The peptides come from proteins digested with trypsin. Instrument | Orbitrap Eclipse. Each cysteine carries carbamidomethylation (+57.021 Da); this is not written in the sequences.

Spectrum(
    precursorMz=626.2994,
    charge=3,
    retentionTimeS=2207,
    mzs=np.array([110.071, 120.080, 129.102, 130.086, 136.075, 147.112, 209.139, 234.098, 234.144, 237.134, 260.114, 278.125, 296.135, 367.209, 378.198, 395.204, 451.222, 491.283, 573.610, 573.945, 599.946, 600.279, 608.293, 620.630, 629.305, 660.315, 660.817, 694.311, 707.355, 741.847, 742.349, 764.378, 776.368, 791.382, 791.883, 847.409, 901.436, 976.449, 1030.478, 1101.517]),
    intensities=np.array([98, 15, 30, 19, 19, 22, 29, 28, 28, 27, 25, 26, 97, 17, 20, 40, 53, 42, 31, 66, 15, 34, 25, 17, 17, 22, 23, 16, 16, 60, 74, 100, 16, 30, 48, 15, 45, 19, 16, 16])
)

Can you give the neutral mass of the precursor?
The m/z less the proton mass (1.00728), all multiplied by 3, is 1875.876 Da.

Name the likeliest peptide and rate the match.
GTHVYAFAEHGTDLGSSK
Conf.: almost certain

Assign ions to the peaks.
ion	m/z
Imm-H	110.071
Imm-F	120.080
y1-H2O	129.102
y1-NH3	130.086
Imm-Y	136.075
y1	147.112
internal HV-CO	209.139
y2	234.144
internal HV	237.134
b3-H2O	278.125
b3	296.135
a4	367.209
y4	378.198
b4	395.204
y9²⁺	451.222
y5	491.283
y16³⁺	573.610
b6	629.305
y13²⁺	660.315
y13²⁺ iso1	660.817
y7	707.355
y14²⁺	741.847
y14²⁺ iso1	742.349
y8	764.378
b7	776.368
y15²⁺	791.382
y15²⁺ iso1	791.883
b8	847.409
y9	901.436
b9	976.449
y10	1030.478
y11	1101.517